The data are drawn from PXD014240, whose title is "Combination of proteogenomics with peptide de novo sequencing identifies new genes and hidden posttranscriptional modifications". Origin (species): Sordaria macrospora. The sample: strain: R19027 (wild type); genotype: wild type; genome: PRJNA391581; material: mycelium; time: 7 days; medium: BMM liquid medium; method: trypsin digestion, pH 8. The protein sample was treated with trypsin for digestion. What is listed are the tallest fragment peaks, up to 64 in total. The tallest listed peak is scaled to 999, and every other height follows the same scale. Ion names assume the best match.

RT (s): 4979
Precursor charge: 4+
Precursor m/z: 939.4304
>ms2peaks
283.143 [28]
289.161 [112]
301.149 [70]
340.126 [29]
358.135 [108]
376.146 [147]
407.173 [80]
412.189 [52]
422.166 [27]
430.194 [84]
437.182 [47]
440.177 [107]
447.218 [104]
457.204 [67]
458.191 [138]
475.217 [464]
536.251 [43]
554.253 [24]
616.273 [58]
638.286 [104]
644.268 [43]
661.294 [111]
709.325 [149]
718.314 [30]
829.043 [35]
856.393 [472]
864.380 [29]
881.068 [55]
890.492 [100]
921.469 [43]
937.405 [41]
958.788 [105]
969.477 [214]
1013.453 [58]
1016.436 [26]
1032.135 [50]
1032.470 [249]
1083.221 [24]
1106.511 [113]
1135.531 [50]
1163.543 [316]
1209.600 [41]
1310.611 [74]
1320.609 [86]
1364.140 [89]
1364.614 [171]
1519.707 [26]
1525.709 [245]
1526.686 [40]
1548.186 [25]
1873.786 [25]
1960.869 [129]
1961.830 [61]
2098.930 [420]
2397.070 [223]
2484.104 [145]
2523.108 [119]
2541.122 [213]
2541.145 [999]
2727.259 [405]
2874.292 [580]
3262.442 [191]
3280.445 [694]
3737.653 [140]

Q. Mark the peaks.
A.
ion	m/z
y24	2541.145
b31	3280.445
y27	2874.292
y7	856.393
b5	475.217
y18	2098.930
y26	2727.259
y10	1163.543
y13	1525.709
y22	2397.070
y8	969.477
b31-H2O	3262.442
y6	709.325
b4	376.146
y23	2484.104
b5-NH3	458.191
y24-H2O	2523.108
y19 2+	1106.511
y2	289.161
b6	661.294
b4-H2O	358.135
y27 3+	958.788
a5	447.218
y5	638.286
y26 2+	1364.140
y25 2+	1320.609
internal-WGY	407.173
y11	1310.611
internal-SNV	301.149
b5-H2O	457.204
y29 3+	1032.135
b6-NH3	644.268
b7	718.314
y15 2+	864.380

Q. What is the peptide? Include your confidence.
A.
  SSSNVWGYFSVGSAGGIHSFSDSQFGHIFAYGENR: 99%

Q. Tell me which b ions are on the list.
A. b4, b5, b6, b7 and b31.

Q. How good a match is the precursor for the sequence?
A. The theoretical m/z is 939.4291, which gives an error of +1.4 ppm.

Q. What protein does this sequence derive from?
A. Biotin carboxylase (SMACR_09567, A0A8S8ZG96), residues 474 to 508.